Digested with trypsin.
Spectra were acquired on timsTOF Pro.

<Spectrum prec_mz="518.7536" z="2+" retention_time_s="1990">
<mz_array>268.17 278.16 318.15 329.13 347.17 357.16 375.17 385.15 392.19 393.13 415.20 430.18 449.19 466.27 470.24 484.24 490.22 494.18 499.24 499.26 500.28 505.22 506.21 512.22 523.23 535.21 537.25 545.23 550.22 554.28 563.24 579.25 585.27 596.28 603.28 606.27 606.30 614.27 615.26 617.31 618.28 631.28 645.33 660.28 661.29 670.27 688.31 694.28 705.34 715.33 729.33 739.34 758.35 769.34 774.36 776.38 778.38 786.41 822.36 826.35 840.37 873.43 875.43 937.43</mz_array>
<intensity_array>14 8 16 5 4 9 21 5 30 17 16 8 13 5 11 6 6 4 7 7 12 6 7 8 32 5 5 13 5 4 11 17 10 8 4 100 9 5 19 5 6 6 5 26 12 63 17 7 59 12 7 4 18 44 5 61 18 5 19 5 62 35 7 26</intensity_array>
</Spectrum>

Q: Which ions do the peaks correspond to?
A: 278.16 y(2), 392.19 y(3), 523.23 y(4), 670.27 y(5), 769.34 y(6), 840.37 y(7), 937.43 y(8), 268.17 b(3), 375.17 y(3)-NH3, 505.22 y(4)-H2O, 506.21 y(4)-NH3, 606.27 y(5)-CH4SO, 705.34 y(6)-CH4SO, 776.38 y(7)-CH4SO, 873.43 y(8)-CH4SO, 393.13 int. M(+15.99)MN, 660.28 int. PAVM(+15.99)MN

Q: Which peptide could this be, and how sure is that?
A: VPAVM(+15.99)MNMK
Confidence: secure, 98%
Competing matches: none

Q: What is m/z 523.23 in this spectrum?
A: m/z 523.23 = y(4); the last 4 residues (MNMK), charge 1+.

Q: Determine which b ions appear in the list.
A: b3.

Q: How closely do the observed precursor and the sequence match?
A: Calculated m/z: 518.7530; error: +1.1 ppm.